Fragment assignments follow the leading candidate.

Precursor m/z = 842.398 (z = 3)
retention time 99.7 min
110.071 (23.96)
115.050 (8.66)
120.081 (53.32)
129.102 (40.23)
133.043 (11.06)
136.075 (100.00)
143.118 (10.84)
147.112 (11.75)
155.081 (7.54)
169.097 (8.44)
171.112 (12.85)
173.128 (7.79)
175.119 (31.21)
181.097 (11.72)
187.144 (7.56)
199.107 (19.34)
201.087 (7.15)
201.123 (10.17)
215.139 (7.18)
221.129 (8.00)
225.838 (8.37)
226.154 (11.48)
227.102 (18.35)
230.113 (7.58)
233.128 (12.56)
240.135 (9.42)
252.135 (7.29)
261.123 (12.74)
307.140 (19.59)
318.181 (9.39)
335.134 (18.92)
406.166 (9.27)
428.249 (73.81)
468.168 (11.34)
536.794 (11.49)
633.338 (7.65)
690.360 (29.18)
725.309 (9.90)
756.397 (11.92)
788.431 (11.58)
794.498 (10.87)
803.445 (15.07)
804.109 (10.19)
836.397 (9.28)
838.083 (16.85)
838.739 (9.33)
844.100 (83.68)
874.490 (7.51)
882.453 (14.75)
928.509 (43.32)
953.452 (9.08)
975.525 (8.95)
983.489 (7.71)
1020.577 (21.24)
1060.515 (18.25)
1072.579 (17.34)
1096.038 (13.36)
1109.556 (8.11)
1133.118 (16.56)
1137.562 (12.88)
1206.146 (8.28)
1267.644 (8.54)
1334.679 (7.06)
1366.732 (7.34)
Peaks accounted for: Imm-Y (136.075) | Imm-F (120.081) | y1+ (175.119) | y6+ (690.360) | a3+ (307.140) | b3+ (335.134) | y19++ (1060.515) | y10+ (1072.579) | y7+ (803.445) | y20++ (1096.038) | y10++ (536.794) | Imm-C(cam) (133.043) | parent-H2O+++ (836.397) | b4+ (406.166) | y9+ (975.525) | b1+ (115.050) | y5+ (633.338) | y8+ (874.490) | y12+ (1334.679)
Proposed sequence: (+43.01)-AGYAGEDC(+57.02)PKVDFPTAIGMVVER, 85%
Mods: carbamylation on the N-terminus and carbamidomethylation on C8 | Molecular formula: C109H169N29O36S2 | Theoretical neutral mass: 2524.1726 Da | Intensity explained: 36% | Protein: Actin-like protein 6A (ACTL6A, O96019) | Residues: 25-47 | Organism: Homo sapiens | Residues the ladder does not order: G2-Y3, G5-V11, D12-F13, M19-E22

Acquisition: This sample is of Homo sapiens origin. The sample: strain: Expi293F; material: purified recombinant PBAF complex bound to acetylated nucleosome; treatment: DSS cross-linking with ADP-BeF3. Protein cleavage by trypsin. Mass spectrometer: Q Exactive. Fragmentation method: HCD.